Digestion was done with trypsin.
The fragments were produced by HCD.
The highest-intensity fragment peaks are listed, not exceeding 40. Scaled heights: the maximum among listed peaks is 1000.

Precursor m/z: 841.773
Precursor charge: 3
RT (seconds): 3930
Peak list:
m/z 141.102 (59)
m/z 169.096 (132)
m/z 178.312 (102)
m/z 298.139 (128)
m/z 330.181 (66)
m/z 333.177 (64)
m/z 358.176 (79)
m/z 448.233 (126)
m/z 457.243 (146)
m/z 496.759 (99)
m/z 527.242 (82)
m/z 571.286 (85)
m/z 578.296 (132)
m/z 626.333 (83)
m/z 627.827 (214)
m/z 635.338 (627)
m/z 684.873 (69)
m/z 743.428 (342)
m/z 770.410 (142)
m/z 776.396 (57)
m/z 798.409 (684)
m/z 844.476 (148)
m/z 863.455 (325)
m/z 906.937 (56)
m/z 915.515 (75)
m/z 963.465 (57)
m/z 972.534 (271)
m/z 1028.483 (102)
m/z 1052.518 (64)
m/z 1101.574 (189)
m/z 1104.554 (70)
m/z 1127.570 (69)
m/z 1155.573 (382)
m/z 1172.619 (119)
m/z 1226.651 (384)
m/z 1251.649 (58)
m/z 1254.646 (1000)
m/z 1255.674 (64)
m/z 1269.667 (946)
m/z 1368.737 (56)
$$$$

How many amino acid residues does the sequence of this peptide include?
It contains 24 residues.

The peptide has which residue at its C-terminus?
That is lysine (K).

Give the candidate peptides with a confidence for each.
LRDDGQLPPYVPAEGATPTLVDAK 99%

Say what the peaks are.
[(333.177, "y3"), (743.428, "y7"), (844.476, "y8"), (915.515, "y9"), (972.534, "y10"), (1101.574, "y11"), (1172.619, "y12"), (1269.667, "y13"), (635.338, "y13++"), (1368.737, "y14"), (684.873, "y14++"), (863.455, "y17++"), (1127.570, "y22++"), (798.409, "b7"), (448.233, "b8++"), (496.759, "b9++"), (1155.573, "b10"), (578.296, "b10++"), (1254.646, "b11"), (627.827, "b11++"), (776.396, "b14++"), (1251.649, "y13-H2O"), (626.333, "y13-H2O++"), (770.410, "a7"), (1226.651, "a11"), (141.102, "int(PA-CO)"), (169.096, "int(PA)"), (298.139, "int(PAE)"), (358.176, "int(PPY)"), (457.243, "int(PPYV)"), (527.242, "int(PAEGAT)")]

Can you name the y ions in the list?
y3, y7, y8, y9, y10, y11, y12, y13, y14, y17 and y22.

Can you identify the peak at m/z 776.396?
The signal at m/z 776.396 is annotated b14++: the first 14 residues (LRDDGQLPPYVPAE), charge 2+.